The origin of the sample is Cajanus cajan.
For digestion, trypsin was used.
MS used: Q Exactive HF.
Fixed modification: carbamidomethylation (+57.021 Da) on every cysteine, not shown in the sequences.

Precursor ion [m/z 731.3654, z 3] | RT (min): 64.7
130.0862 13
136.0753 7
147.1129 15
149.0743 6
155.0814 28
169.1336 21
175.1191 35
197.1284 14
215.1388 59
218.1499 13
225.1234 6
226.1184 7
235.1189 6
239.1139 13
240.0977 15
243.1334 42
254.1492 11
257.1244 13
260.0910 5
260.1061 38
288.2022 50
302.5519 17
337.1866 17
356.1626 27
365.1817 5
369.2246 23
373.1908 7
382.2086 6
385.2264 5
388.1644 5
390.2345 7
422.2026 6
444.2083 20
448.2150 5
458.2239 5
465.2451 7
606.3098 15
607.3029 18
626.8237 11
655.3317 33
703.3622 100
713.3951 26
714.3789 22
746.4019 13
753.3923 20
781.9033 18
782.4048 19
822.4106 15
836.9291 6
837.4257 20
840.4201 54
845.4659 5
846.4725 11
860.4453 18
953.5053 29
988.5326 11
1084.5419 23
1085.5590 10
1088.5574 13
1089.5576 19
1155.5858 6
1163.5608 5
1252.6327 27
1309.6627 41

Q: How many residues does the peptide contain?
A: 21 residues long.

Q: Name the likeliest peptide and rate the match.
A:
1. ELMQQGPVGPAMIHPSETAAK (prob. 0.99)

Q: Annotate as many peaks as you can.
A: 130.0862 -> y1-NH3+ | 147.1129 -> y1+ | 155.0814 -> int GP | 169.1336 -> int PV-CO | 197.1284 -> int PV | 215.1388 -> a2+ | 218.1499 -> y2+ | 225.1234 -> b2-H2O+ | 226.1184 -> int GPA | 235.1189 -> int HP | 243.1334 -> b2+ | 254.1492 -> int GPV | 257.1244 -> int QQ | 260.1061 -> int MQ | 356.1626 -> b3-H2O+ | 373.1908 -> int LMQ | 382.2086 -> int QGPV | 388.1644 -> int MQQ | 390.2345 -> y4+ | 606.3098 -> y6+ | 626.8237 -> y12++ | 655.3317 -> y13++ | 703.3622 -> y7+ | 753.3923 -> y15++ | 781.9033 -> y16++ | 782.4048 -> y16++ iso1 | 822.4106 -> y8-H2O+ | 836.9291 -> y17-H2O++ | 840.4201 -> y8+ | 953.5053 -> y9+ | 1084.5419 -> y10+ | 1155.5858 -> y11+ | 1252.6327 -> y12+ | 1309.6627 -> y13+

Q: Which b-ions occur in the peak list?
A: b2.